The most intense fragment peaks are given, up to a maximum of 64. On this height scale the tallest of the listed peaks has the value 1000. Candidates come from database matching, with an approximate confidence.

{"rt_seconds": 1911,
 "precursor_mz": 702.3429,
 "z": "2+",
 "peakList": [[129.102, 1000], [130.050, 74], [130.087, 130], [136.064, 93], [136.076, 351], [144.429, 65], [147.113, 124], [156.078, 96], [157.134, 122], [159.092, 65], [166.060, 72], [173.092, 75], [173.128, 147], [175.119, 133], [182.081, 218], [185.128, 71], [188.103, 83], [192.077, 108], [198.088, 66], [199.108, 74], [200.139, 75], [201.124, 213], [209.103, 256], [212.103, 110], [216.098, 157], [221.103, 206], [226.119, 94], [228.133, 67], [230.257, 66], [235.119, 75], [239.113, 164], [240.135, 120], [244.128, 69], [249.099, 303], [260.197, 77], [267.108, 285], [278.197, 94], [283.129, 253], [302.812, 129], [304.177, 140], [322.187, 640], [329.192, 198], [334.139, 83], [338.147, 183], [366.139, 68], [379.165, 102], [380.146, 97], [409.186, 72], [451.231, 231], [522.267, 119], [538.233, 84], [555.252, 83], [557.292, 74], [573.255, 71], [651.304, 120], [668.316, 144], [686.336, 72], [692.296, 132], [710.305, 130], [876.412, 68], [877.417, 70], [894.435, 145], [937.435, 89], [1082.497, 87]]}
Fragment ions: 182.081 y1 +Y, 283.129 y2 +T, 1082.497 y9, 185.128 b2 +IA, 322.187 b3 +H, 451.231 b4 +E, 522.267 b5 +A, 651.304 b6 +E, 894.435 b8 +KD, 379.165 y3-H2O, 380.146 y3-NH3, 304.177 b3-H2O, 876.412 b8-H2O, 877.417 b8-NH3, 157.134 a2, 338.147 int(AHE), 409.186 int(AHEA), 136.076 Y immonium
Best hit: IAHEAEKDLNTY [99%]
PTMs: none
Molecular formula: C61H94N16O22
Calculated monoisotopic mass: 1402.6729 Da
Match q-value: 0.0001
Cleavage: one end was not made by the enzyme
Order not fixed by the main ion series: I1-A2, K7-D8, L9-N10

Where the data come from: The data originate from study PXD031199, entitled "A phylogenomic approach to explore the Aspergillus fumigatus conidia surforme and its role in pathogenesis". The sample: material: conidial surface peptides (trypsin shaving); medium: potato dextrose agar. Peptides were produced with trypsin as the protease. For these measurements the instrument was Q Exactive HF.